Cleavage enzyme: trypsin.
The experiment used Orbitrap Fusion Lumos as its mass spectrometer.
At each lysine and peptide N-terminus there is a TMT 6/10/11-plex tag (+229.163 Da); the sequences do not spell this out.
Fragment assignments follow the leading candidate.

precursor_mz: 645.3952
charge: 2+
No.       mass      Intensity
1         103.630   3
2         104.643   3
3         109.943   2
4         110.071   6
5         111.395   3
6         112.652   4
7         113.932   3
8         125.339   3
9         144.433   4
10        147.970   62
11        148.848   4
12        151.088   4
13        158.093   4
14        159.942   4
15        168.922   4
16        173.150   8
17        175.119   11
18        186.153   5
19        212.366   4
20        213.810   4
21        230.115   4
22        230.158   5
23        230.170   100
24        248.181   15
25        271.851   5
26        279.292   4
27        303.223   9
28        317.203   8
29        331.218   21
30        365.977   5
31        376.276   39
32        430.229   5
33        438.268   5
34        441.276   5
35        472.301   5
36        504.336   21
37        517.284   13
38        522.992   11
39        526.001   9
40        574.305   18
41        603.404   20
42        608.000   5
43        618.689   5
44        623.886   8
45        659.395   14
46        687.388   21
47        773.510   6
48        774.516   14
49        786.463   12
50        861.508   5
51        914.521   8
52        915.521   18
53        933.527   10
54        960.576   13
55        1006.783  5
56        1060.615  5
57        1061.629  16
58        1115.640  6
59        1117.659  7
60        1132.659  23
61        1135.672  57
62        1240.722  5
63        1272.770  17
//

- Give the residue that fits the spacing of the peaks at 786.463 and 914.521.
  The two peaks differ by 128.058; this matches glutamine (Q), residue mass 128.059.

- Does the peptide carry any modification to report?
  No, none.

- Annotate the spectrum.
  230.170 → intact tag
376.276 → y1+
504.336 → y2+
687.388 → b5+
331.218 → b1+
603.404 → y3+
574.305 → b4+
659.395 → a5+
517.284 → b3+
786.463 → b6+
303.223 → a1+
914.521 → b7+
773.510 → y5+

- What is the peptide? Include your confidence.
  1) TGEGIVQK [99%]

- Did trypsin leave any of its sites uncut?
  No missed sites.

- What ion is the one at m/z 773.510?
  What appears at m/z 773.510 is y5+, namely the last 5 residues (GIVQK), charge 1+.

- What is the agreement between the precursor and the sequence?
  Theoretical m/z = 645.3951, thus error = +0.2 ppm.

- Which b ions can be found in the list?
  b1, b3, b4, b5, b6 and b7.